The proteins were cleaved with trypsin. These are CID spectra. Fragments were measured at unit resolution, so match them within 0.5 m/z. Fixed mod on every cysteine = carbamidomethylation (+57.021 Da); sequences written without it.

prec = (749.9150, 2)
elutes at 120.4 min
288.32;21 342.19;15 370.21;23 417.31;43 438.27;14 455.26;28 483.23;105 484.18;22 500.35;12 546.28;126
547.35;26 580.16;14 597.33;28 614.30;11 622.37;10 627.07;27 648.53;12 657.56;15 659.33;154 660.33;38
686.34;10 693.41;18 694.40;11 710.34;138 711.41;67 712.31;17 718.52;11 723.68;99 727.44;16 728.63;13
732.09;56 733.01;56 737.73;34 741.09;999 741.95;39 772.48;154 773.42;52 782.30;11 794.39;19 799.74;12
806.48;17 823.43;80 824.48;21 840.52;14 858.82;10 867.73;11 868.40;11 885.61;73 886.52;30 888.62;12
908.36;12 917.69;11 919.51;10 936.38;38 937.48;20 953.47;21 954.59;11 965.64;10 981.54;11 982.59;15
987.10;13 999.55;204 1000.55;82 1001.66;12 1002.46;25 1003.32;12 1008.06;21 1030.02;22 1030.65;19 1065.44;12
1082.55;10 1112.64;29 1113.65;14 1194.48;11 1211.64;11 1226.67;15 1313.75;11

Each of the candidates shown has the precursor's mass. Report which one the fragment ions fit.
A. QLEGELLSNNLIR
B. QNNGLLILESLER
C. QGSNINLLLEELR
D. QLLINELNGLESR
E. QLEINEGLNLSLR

Answer: C
Number of matched b and y ions: 3 for A, 3 for B, 19 for C, 4 for D and 6 for E.

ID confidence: 99%
Labelled peaks: y(2) 288.32 | b(4)-NH3 370.21 | y(3) 417.31 | b(5)-NH3 483.23 | b(5)-NH3 isotope 484.18 | y(4) 546.28 | y(4) isotope 547.35 | b(6)-NH3 597.33 | y(5) 659.33 | y(5) isotope 660.33 | b(7)-NH3 710.34 | b(7)-NH3 isotope 711.41 | precursor-H2O 2+ 741.09 | y(6) 772.48 | y(6) isotope 773.42 | b(8)-NH3 823.43 | b(8)-NH3 isotope 824.48 | y(7) 885.61 | y(7) isotope 886.52 | b(9) 953.47 | b(9) isotope 954.59 | y(8) 999.55 | y(8) isotope 1000.55 | y(9) 1112.64 | y(9) isotope 1113.65